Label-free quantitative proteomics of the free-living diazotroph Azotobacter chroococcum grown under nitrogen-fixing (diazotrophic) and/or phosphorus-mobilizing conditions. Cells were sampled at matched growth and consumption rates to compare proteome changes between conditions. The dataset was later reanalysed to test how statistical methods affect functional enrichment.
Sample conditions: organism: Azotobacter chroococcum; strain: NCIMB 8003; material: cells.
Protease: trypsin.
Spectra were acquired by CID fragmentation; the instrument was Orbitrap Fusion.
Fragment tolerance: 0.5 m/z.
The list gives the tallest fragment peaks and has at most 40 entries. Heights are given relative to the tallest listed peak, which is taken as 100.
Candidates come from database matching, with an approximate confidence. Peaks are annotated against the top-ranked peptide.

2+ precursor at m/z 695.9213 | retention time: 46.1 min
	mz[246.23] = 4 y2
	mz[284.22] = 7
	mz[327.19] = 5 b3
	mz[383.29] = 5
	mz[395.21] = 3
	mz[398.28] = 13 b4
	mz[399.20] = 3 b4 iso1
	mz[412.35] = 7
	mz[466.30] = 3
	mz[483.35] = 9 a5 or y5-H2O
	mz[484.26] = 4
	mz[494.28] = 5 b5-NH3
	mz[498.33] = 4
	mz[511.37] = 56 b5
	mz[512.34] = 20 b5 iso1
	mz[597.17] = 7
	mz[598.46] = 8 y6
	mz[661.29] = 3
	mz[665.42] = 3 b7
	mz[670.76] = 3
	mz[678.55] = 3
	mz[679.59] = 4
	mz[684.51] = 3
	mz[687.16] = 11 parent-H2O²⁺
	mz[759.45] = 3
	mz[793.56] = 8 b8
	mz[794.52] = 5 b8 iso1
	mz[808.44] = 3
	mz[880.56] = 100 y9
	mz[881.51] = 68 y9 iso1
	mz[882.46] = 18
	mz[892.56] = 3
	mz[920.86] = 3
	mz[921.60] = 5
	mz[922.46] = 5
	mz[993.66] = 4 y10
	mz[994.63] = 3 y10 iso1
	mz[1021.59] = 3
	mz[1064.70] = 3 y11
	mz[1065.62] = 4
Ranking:
#1 VVQALPGQPIAAAR (confidence 0.70)
#2 VVQALPGQPLAAAR (confidence 0.30)
The I/L forms fit the peaks equally well.